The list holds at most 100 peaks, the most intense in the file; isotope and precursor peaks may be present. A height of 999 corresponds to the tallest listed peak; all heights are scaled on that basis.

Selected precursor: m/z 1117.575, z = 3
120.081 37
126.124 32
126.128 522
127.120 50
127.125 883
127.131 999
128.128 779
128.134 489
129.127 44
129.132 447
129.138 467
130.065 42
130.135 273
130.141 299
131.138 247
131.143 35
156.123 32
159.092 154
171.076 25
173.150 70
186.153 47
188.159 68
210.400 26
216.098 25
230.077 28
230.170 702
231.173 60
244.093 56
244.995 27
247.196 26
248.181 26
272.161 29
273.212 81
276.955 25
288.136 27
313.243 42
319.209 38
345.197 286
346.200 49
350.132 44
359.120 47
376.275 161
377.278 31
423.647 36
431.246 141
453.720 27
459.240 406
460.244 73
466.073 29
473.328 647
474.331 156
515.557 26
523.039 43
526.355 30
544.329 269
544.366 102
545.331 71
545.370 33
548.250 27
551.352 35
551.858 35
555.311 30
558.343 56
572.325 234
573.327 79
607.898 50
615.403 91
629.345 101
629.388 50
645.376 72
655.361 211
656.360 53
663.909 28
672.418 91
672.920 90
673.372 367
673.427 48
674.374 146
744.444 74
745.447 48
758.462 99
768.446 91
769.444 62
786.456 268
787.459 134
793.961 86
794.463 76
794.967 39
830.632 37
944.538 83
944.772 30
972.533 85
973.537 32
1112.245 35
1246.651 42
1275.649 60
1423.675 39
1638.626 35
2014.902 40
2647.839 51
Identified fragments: 127.13 reporter | 127.13 reporter | 128.13 reporter | 230.17 whole tag | 473.33 y2 | 126.13 reporter | 128.13 reporter | 129.14 reporter | 129.13 reporter | 459.24 b2 | 673.37 b4 | 130.14 reporter | 345.20 b1 | 130.14 reporter | 544.33 a3 | 786.46 b5 | 131.14 reporter | 572.33 b3 | 655.36 b4-H2O | 376.28 y1 | 474.33 y2 M+1 | 159.09 imm W | 674.37 b4 M+1 | 431.25 a2 | 787.46 b5 M+1 | 544.37 y3 | 758.46 a5 | 615.40 y4 | 768.45 b5-H2O | 672.42 y8²⁺ | 672.92 y8²⁺ M+1 | 793.96 y11²⁺ | 972.53 b6 | 944.54 a6 | 573.33 b3 M+1 | 794.46 y11²⁺ M+1 | 744.44 y5 | 460.24 b2 M+1 | 645.38 a4 | 545.33 a3 M+1 | 769.44 b5-H2O M+1 | 1275.65 b9 | 231.17 whole tag M+1 | 244.09 int(QD) | 558.34 int(K[TMT6plex]EA) | 656.36 b4-H2O M+1 | 607.90 y7²⁺ | 127.12 reporter | 346.20 b1 M+1 | 745.45 y5 M+1 | 673.43 y8²⁺ M+2 | 359.12 int(QDD) | 129.13 reporter | 794.97 y11²⁺ M+2 | 131.14 reporter | 551.35 y6²⁺ | 551.86 y6²⁺ M+1 | 545.37 y3 M+1 | 126.12 reporter | 973.54 b6 M+1 | 377.28 y1 M+1 | 526.36 y3-H2O | 663.91 y8-NH3²⁺ | 288.14 int(WT) | 216.10 int(QD-CO)
Candidate sequences: {"[TMT6plex]-DNLTLWTSDMQDDGADEIK[TMT6plex]EAAPK[TMT6plex]": "very strong, 99%"}
PTMs: a TMT 6/10/11-plex tag on the N-terminus, a TMT 6/10/11-plex tag on K19 and a TMT 6/10/11-plex tag on K24
Formula: C136[13C]12H235N32[15N]3O50S
Monoisotopic mass: 3349.6956 Da
Share of listed intensity explained: 90%
Cleavages seen: 16 of 23
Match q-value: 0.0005
Observed mass: 3349.703 Da

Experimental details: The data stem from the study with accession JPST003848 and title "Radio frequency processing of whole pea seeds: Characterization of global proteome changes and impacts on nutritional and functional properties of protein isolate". The sample is from Lathyrus oleraceus subsp. oleraceus. Recorded for this sample: material: seed protein isolate. The peptides come from proteins digested with trypsin. MS instrument: Q Exactive | fragmentation: HCD.